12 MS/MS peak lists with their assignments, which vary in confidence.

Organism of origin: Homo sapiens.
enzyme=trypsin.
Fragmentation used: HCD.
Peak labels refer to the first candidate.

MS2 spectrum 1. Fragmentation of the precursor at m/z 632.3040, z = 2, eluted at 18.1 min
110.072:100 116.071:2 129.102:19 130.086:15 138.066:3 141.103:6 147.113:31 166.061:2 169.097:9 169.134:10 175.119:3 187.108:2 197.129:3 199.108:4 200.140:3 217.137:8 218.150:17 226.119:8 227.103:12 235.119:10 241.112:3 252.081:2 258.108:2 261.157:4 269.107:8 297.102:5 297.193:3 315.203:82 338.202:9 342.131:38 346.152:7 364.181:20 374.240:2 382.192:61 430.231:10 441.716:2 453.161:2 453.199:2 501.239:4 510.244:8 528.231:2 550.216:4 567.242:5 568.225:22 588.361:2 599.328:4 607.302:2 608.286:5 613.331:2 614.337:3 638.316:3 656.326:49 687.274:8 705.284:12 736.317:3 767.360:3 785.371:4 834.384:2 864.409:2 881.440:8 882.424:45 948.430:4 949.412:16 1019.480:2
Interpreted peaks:
147.113,y1 +K
218.150,y2 +A
315.203,y3 +P
430.231,y4 +D
656.326,y6 +PE
785.371,y7 +Q(deam)
882.424,y8 +P
441.716,y8++
1019.480,y9 +H
510.244,y9++
382.192,b3 +LMH
608.286,b5 +PQ(deam)
834.384,b7 +PE
949.412,b8 +D
129.102,y1-H2O
130.086,y1-NH3
200.140,y2-H2O
297.193,y3-H2O
638.316,y6-H2O
767.360,y7-H2O
864.409,y8-H2O
501.239,y9-H2O++
364.181,b3-H2O
217.137,a2
141.103,internal-PA-CO
169.097,internal-PA
199.108,internal-PQ(deam)-CO
227.103,internal-PQ(deam)
235.119,internal-HP
241.112,internal-MH-CO
269.107,internal-MH
342.131,internal-PED
453.199,internal-PQ(deam)PE
568.225,internal-PQ(deam)PED
110.072,immonium H
Call: LMHPQ(deam)PEDPAK
Assignment confidence: 99%
Modified residues: deamidation on Q5; Protein's organism: Homo sapiens; Observed mass: 1262.593 Da

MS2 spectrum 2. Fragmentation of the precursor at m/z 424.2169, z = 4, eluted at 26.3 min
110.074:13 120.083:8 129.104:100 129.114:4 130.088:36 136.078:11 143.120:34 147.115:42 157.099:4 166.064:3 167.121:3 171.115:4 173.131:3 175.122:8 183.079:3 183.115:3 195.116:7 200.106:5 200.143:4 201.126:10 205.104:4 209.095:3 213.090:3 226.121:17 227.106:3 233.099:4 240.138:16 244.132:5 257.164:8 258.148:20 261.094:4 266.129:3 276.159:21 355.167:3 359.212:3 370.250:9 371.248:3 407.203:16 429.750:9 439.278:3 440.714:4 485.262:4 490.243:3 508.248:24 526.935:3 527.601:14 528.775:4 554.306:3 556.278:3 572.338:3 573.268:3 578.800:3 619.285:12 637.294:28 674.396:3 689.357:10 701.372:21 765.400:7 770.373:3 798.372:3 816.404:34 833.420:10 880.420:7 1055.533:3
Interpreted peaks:
147.115,y1 +K
276.159,y2 +E
407.203,y3 +M
508.248,y4 +T
637.294,y5 +E
880.420,y7 +DK
440.714,y7++
129.104,y1-H2O
130.088,y1-NH3
258.148,y2-H2O
490.243,y4-H2O
619.285,y5-H2O
195.116,b2-H2O
Call: (ac)-LGGKLSSEDKETMEK
Assignment confidence: 90%
Modified residues: acetylation on the N-terminus; Protein's organism: Homo sapiens; Observed mass: 1692.838 Da

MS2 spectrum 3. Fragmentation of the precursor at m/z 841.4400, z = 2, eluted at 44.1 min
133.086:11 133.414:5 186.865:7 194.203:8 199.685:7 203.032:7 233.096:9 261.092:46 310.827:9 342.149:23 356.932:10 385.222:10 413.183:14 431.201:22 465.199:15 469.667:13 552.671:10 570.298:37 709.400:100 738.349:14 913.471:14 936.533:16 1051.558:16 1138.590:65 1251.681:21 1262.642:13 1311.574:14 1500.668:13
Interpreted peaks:
385.222,y3 +THK
709.400,y7
936.533,y9 +NI
1051.558,y10 +D
1138.590,y11 +S
1251.681,y12 +L
261.092,b2 +EM
431.201,b4 +VA
342.149,b3-H2O
413.183,b4-H2O
233.096,a2
Call: EMVALSDNIPAGVTHK
Assignment confidence: 90%
Modified residues: none; Protein's organism: Homo sapiens; Observed mass: 1680.865 Da

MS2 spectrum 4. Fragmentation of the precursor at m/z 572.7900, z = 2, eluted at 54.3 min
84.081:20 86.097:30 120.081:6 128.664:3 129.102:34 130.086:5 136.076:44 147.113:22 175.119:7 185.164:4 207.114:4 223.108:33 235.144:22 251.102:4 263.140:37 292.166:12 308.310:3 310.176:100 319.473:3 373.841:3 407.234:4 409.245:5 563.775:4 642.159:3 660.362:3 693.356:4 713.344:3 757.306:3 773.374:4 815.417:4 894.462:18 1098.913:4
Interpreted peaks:
147.113,y1 +K
310.176,y2 +Y
407.234,y3 +P
129.102,y1-H2O
130.086,y1-NH3
292.166,y2-H2O
563.775,prec-H2O++
84.081,immonium K-NH3
86.097,immonium L/I
136.076,immonium Y
Call: IHSDERPYK
Assignment confidence: 50%
Runners-up: none of these (prob. 50%)
Observed mass: 1143.565 Da

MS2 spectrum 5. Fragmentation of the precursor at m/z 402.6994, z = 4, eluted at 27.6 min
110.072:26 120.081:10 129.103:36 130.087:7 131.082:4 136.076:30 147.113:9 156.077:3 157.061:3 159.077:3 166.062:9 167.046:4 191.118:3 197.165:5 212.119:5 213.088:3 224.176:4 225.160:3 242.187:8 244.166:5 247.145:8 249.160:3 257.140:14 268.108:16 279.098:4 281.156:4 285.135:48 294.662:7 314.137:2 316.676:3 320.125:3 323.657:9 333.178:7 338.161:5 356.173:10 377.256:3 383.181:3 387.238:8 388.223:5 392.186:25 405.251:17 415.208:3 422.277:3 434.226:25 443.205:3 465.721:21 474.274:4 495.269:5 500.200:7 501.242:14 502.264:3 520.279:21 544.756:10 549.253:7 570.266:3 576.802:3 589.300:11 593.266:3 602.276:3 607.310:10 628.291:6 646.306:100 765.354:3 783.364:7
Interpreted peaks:
147.113,y1 +K
333.178,y3 +GE
434.226,y4 +T
549.253,y5 +D
646.306,y6 +P
323.657,y6++
783.364,y7 +H
392.186,y7++
465.721,y8++ +F
501.242,y9++ +A
544.756,y10++ +S
602.276,y11++ +D
242.187,b2 +KL
405.251,b3 +Y
520.279,b4 +D
607.310,b5 +S
129.103,y1-H2O
130.087,y1-NH3
628.291,y6-H2O
765.354,y7-H2O
383.181,y7-H2O++
593.266,y11-H2O++
224.176,b2-H2O
225.160,b2-NH3
387.238,b3-H2O
388.223,b3-NH3
502.264,b4-H2O
589.300,b5-H2O
377.256,a3
131.082,internal-SA-CO
159.077,internal-SA
213.088,internal-PD
257.140,internal-FH-CO
279.098,internal-YD
285.135,internal-FH
314.137,internal-PDT
356.173,internal-AFH
443.205,internal-SAFH
500.200,internal-PDTGE
110.072,immonium H
120.081,immonium F
136.076,immonium Y
Call: KLYDSAFHPDTGEK
Assignment confidence: 99%
Modified residues: none; Protein's organism: Homo sapiens; Observed mass: 1606.768 Da

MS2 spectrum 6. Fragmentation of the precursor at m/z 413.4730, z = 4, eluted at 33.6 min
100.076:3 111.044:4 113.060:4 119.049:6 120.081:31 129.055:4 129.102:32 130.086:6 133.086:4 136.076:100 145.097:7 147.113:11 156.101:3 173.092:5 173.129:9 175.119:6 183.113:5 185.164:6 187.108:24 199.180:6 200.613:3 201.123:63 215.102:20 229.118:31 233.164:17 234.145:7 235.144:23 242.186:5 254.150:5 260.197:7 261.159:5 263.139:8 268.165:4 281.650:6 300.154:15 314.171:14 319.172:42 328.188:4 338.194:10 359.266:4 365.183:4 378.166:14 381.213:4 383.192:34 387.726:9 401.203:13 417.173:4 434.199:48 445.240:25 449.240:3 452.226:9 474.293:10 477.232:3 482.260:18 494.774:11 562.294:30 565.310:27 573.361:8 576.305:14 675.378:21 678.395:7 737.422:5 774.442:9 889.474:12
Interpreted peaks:
175.119,y1 +R
319.172,y3 +SG
434.199,y4 +D
562.294,y5 +K
281.650,y5++
675.378,y6 +L
338.194,y6++
774.442,y7 +V
387.726,y7++
889.474,y8 +D
445.240,y8++
494.774,y9++ +V
576.305,y10++ +Y
229.118,b2 +DL
300.154,b3 +A
401.203,b4 +T
417.173,y4-NH3
383.192,b4-H2O
482.260,b5-H2O
201.123,a2
145.097,internal-AT-CO
173.092,internal-AT
187.108,internal-VD-CO
215.102,internal-VD
235.144,internal-VY-CO
242.186,internal-LK
263.139,internal-VY
314.171,internal-VDV
328.188,internal-DVL
378.166,internal-YVD
477.232,internal-VYVD
136.076,immonium Y
Call: DLATVYVDVLKDSGR
Assignment confidence: 99%
Modified residues: none; Protein's organism: Homo sapiens; Observed mass: 1649.863 Da

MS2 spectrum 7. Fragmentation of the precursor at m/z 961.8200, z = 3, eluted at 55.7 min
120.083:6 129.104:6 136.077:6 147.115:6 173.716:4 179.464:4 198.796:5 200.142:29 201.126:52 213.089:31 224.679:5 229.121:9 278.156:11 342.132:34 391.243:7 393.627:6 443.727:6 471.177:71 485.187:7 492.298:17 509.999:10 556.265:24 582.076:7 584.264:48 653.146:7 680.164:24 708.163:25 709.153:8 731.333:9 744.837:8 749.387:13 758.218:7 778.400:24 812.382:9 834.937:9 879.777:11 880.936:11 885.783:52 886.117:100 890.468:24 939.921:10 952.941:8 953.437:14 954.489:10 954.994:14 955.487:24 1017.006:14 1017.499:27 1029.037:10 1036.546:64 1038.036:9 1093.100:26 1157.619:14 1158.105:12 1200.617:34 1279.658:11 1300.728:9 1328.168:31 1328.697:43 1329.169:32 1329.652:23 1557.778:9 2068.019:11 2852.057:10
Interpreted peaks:
147.115,y1 +K
278.156,y2 +M
391.243,y3 +I
492.298,y4 +T
749.387,y6 +QE
443.727,y7++ +H
1200.617,y10 +NSL
778.400,y13++ +NQL
834.937,y14++ +L
1036.546,y17++ +FQQ
1093.100,y18++ +I
1157.619,y19++ +E
1279.658,y21++ +DE
1328.168,y22++ +P
885.783,y22+++
229.121,b2 +N(deam)L
812.382,b7
129.104,y1-H2O
890.468,y15-NH3++
954.489,y16-NH3++
201.126,a2
342.132,internal-PDE
471.177,internal-PDEE
584.264,internal-PDEEI
731.333,internal-PDEEIF
120.083,immonium F
886.117,y22+++ isotope
954.994,y16-NH3++ isotope
955.487,y16-NH3++ 2nd isotope
Call: N(deam)LPDEEIFQQLNQLNSLHQETIMK
Assignment confidence: 90%
Modified residues: deamidation on N1; Protein's organism: Homo sapiens; Observed mass: 2882.438 Da

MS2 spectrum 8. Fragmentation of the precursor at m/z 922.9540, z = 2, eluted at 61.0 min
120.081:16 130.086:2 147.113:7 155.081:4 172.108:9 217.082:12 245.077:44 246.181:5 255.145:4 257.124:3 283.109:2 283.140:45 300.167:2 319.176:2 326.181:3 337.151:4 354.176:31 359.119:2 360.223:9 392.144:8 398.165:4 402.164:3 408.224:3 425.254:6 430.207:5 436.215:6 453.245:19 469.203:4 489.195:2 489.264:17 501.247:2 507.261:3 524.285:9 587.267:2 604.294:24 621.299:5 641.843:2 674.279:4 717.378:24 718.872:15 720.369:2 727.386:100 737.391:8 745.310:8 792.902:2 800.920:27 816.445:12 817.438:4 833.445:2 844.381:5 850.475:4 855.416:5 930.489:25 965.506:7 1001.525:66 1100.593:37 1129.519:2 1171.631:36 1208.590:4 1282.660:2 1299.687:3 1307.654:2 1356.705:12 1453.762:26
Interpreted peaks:
147.113,y1 +K
246.181,y2 +V
360.223,y3 +N
489.264,y4 +E
604.294,y5 +D
717.378,y6 +I
816.445,y7 +V
930.489,y8 +N
1001.525,y9 +A
1100.593,y10 +V
1171.631,y11 +A
1299.687,y12 +Q
1356.705,y13 +G
1453.762,y14 +P
727.386,y14++
800.920,y15++ +F
245.077,b2 +DE
392.144,b3 +F
489.195,b4 +P
674.279,b6 +GQ
745.310,b7 +A
844.381,b8 +V
130.086,y1-NH3
587.267,y5-NH3
1282.660,y12-NH3
718.872,y14-NH3++
217.082,a2
155.081,internal-PG
257.124,internal-GQA
283.140,internal-PGQ
354.176,internal-PGQA
359.119,internal-DEN
430.207,internal-FPGQ
453.245,internal-PGQAV
524.285,internal-PGQAVA
120.081,immonium F
Call: DEFPGQAVANVIDENVK
Assignment confidence: 99%
Modified residues: none; Protein's organism: Homo sapiens; Observed mass: 1843.893 Da

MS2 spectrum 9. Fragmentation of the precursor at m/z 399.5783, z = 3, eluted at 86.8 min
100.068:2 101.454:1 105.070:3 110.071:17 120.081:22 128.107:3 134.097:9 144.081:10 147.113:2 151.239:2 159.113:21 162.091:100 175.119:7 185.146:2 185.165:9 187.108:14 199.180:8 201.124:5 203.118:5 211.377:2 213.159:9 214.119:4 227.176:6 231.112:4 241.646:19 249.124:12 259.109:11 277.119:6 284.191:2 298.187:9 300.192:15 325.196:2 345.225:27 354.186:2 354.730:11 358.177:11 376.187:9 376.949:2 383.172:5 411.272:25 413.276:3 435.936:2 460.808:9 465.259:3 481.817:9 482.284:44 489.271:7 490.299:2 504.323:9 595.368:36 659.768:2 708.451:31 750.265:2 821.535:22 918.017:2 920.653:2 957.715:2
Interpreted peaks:
175.119,y1 +R
345.225,y3 +GI
482.284,y4 +H
241.646,y4++
595.368,y5 +L
298.187,y5++
708.451,y6 +L
354.730,y6++
821.535,y7 +L
411.272,y7++
460.808,y8++ +V
504.323,y9++ +S
277.119,b2 +(ac)-FS
376.187,b3 +V
489.271,b4 +L
465.259,y4-NH3
259.109,b2-H2O
358.177,b3-H2O
162.091,a1
249.124,a2
159.113,internal-SV-CO
185.165,internal-VL-CO
187.108,internal-SV
199.180,internal-LL-CO
213.159,internal-VL
227.176,internal-LL
300.192,internal-SVL
413.276,internal-SVLL
110.071,immonium H
120.081,immonium F
Call: (ac)-FSVLLLHGIR
Assignment confidence: 99%
Modified residues: acetylation on the N-terminus; Protein's organism: Homo sapiens; Observed mass: 1195.713 Da

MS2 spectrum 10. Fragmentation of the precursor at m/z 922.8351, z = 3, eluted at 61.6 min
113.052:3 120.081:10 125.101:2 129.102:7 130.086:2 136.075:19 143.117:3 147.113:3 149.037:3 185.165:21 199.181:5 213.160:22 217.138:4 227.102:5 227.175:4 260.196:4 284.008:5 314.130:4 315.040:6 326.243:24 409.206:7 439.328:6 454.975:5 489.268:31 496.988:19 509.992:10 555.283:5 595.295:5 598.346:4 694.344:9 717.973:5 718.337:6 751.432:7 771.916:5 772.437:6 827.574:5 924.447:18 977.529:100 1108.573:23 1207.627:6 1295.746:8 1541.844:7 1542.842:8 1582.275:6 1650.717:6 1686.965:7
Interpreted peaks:
147.113,y1 +K
260.196,y2 +I
751.432,y6
977.529,y8 +PE
489.268,y8++
1108.573,y9 +M
1207.627,y10 +V
213.160,b2 +VI
326.243,b3 +L
439.328,b4 +I
1295.746,b11
129.102,y1-H2O
130.086,y1-NH3
1541.844,b13-H2O
1542.842,b13-NH3
771.916,b13-NH3++
185.165,a2
199.181,internal-IL-CO
227.102,internal-PE
227.175,internal-IL
718.337,internal-PESIQY
136.075,immonium Y
Call: VILIELEKIEDYTVMPESIQYIK
Assignment confidence: 90%
Modified residues: none; Protein's organism: Homo sapiens; Observed mass: 2765.483 Da

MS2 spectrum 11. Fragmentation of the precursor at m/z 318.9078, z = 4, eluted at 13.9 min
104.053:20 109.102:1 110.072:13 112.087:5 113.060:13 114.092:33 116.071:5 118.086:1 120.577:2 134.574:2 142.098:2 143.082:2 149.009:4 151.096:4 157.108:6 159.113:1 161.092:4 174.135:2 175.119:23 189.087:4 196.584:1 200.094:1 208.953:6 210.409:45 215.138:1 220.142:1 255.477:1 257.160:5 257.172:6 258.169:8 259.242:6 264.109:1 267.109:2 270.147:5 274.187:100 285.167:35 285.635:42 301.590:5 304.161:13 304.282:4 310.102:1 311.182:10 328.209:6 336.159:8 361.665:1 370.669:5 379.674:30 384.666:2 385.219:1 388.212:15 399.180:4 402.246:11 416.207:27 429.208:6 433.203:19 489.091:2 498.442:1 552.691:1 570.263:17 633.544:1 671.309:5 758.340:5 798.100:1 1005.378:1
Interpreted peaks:
175.119,y1 +R
304.161,y2 +E
433.203,y3 +E
570.263,y4 +H
285.635,y4++
671.309,y5 +T
336.159,y5++
758.340,y6 +S
379.674,y6++
429.208,y7++ +V
285.167,b2 +RQ
416.207,b3 +M
157.108,y1-H2O
370.669,y6-H2O++
134.574,b2-NH3++
399.180,b3-NH3
200.094,b3-NH3++
257.172,a2
388.212,a3
161.092,internal-ST-CO
189.087,internal-ST
267.109,internal-HE
104.053,immonium M
110.072,immonium H
112.087,immonium R-NH3
Call: RQMVSTHEER
Assignment confidence: 99%
Modified residues: none; Protein's organism: Homo sapiens; Observed mass: 1271.602 Da

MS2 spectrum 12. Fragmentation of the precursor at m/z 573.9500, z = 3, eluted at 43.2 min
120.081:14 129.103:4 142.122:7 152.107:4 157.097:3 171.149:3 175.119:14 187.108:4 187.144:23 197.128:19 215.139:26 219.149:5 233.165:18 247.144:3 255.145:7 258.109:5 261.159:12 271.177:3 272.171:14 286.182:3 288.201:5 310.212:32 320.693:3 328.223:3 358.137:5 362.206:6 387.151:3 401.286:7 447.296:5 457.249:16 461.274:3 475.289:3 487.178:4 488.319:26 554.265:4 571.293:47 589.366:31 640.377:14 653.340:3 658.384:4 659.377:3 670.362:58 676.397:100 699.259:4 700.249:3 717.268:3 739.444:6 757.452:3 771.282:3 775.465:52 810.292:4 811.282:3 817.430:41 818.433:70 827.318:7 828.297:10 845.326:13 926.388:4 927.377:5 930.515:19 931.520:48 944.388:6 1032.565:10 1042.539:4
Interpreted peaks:
175.119,y1 +R
288.201,y2 +I
401.286,y3 +L
488.319,y4 +S
589.366,y5 +T
676.397,y6 +S
775.465,y7 +V
358.137,b3 +NDQ
487.178,b4 +E
717.268,b6 +ET
845.326,b8 +AG
944.388,b9 +V
271.177,y2-NH3
286.182,y5-H2O++
658.384,y6-H2O
659.377,y6-NH3
757.452,y7-H2O
699.259,b6-H2O
771.282,b7-NH3
827.318,b8-H2O
828.297,b8-NH3
926.388,b9-H2O
387.151,internal-QEE
Call: NDQEETAGVVSTSLIR with an M+1 precursor
Assignment confidence: 90%
Modified residues: none; Protein's organism: Homo sapiens; Observed mass: 1718.828 Da (M+1 peak)